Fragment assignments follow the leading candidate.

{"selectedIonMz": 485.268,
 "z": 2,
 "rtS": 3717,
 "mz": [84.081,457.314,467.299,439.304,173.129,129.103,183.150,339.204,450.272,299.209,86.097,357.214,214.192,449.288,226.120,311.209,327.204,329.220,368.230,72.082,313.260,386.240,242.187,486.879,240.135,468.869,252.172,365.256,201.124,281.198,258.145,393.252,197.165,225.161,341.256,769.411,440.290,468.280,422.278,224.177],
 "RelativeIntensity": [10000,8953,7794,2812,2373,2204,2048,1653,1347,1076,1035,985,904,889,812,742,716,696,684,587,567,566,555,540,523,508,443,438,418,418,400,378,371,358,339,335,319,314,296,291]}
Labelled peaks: 393.252 -> y3, 769.411 -> y7, 201.124 -> b2, 173.129 -> a2, 72.082 -> imm(V), 84.081 -> imm(K-NH3), 86.097 -> imm(L/I)
Potential peptides:
#1 SLSTSTFKV (confidence 40%)
#2 SLGPISADPL (confidence 10%)
#3 something else (confidence 50%)

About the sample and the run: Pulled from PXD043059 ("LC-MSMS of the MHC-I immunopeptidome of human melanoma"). Source organism: Homo sapiens. The peptides were not produced by a protease digestion step. The instrument was orbitrap.